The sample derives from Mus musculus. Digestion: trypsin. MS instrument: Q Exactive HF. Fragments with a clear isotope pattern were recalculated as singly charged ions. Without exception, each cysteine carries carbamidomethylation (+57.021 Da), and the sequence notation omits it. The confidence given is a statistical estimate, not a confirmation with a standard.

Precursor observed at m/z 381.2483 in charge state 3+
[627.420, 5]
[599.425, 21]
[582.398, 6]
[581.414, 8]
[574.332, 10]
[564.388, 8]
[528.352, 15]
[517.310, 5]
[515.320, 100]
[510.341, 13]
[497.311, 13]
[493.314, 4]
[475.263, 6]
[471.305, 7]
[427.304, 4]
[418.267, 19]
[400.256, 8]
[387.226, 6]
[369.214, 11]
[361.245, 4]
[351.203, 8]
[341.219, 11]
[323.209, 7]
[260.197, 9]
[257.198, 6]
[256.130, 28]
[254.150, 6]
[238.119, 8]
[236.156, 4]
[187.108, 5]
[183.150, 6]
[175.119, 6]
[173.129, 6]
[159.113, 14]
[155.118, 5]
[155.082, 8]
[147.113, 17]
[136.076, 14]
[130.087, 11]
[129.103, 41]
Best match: KKVATVPGTLK
Estimated probability: 99%
Matched intensity: 71% | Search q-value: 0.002 | Taxon: Mus musculus | Measured neutral mass: 1140.723 Da | Residues whose order the peaks leave open: V3-A4
Peak labels: y(5) (515.320) | b(2)²⁺ (129.103) | int. PGT (256.130) | a(6) (599.425) | y(4) (418.267) | y(1) (147.113) | b(5) (528.352) | y(5)-H2O (497.311) | b(5)-H2O (510.341) | y(1)-NH3 (130.087) | int. ATVP (369.214) | y(2) (260.197) | y(4)-H2O (400.256) | int. PG (155.082) | int. PGT-H2O (238.119) | b(2) (257.198) | int. VPG (254.150) | b(6) (627.420) | y(3) (361.245) | b(4) (427.304)